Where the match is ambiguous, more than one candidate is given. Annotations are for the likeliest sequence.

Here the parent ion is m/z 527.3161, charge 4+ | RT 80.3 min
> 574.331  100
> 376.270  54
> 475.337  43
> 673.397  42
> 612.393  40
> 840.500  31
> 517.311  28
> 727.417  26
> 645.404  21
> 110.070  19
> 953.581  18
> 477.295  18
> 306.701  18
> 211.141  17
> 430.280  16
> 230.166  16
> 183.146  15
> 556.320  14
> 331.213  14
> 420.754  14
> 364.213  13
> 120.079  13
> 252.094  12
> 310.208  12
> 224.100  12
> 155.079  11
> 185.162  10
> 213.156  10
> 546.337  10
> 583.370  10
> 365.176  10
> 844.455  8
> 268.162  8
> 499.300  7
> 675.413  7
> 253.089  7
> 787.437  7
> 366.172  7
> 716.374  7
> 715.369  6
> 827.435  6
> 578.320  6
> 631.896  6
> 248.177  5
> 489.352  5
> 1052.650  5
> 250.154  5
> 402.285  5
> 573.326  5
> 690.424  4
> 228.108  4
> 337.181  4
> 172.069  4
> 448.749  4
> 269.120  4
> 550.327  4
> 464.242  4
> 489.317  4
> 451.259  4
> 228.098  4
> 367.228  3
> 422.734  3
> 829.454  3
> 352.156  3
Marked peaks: y1 +K[TMT6plex] = 376.270, y2 +V = 475.337, y3 +H = 612.393, y3^2 = 306.701, y4 +D = 727.417, y4^2 = 364.213, y5 +L = 840.500, y5^2 = 420.754, y6 +I = 953.581, y6^2 = 477.295, y7 +V = 1052.650, y8^2 +L = 583.370, y9^2 +P = 631.896, b1 +[TMT6plex]-T = 331.213, b2 +V = 430.280, b3 +S = 517.311, b4 +G = 574.331, b5 +V = 673.397, b6 +N = 787.437, b7 +G = 844.455, b3-18 = 499.300, b4-18 = 556.320, b7-17 = 827.435, a2 = 402.285, a3 = 489.317, a4 = 546.337, a5 = 645.404, int GP = 155.079, int NG = 172.069, int PL-28 = 183.146, int LV-28 = 185.162, int PL = 211.141, int LV = 213.156, int DH = 253.089, int GPL = 268.162, int NGP = 269.120, int PLV = 310.208, int DHV = 352.156, int LDH = 366.172, int GPLV = 367.228, imm H = 110.070, intact tag = 230.166
First choice: [TMT6plex]-TVSGVNGPLVILDHVK[TMT6plex] (99%)
PTMs: a TMT 6/10/11-plex tag on the N-terminus and a TMT 6/10/11-plex tag on K16 | Error: -12.4 ppm | Share of listed intensity explained: 85% | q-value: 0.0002 | From protein: V-type proton ATPase subunit B, brain isoform (Atp6v1b2, P62814) | Protein's organism: Mus musculus

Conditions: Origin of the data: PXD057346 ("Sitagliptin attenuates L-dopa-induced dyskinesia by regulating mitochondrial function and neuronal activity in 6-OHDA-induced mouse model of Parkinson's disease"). In terms of species, the sample is from Mus musculus. Sample conditions: run type: fraction series; material: striatum; mixed conditions: vehicle + L-dopa and sitagliptin + L-dopa; fraction: fraction 07. Protein cleavage by trypsin. Fragmentation: HCD; instrument: Orbitrap Exploris 240.